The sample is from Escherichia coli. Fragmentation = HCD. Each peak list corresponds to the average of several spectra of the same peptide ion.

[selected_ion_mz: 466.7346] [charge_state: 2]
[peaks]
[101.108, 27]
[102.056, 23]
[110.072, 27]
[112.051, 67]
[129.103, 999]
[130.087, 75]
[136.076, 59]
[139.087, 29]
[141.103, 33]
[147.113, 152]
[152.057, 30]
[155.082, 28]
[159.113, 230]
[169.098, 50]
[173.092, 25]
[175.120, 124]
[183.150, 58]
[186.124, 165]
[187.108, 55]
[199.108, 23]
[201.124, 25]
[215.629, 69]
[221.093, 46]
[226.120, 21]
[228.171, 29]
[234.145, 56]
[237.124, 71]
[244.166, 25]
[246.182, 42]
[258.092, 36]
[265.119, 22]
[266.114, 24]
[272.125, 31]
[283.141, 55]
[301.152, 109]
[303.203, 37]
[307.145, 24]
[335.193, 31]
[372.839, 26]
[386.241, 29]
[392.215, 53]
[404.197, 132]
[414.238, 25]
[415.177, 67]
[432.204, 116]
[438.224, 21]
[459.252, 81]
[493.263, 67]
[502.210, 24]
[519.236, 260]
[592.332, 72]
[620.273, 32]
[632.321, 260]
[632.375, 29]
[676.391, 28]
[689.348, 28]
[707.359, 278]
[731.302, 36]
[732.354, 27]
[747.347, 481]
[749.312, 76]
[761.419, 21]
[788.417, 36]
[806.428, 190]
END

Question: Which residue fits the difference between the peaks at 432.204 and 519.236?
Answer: Spacing 87.032 -> serine (S), residue mass 87.032.

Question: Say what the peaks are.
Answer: 175.120 (y1 +R), 432.204 (y3 +PC(cam)), 519.236 (y4 +S), 632.321 (y5 +I), 747.347 (y6 +D), 438.224 (y7^2 +K), 186.124 (b2 +GK), 301.152 (b3 +D), 414.238 (b4 +I), 415.177 (y3-NH3), 502.210 (y4-NH3), 169.098 (b2-NH3), 283.141 (b3-H2O), 199.108 (b4-NH3^2), 386.241 (a4), 101.108 (imm(K))

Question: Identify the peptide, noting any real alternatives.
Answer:
1) GKDISPC(cam)R (prob. 0.99)

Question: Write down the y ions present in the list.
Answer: y1, y3, y4, y5, y6 and y7.

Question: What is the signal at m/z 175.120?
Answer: Ion y1 is the peak at m/z 175.120: the last residue (R), charge 1+.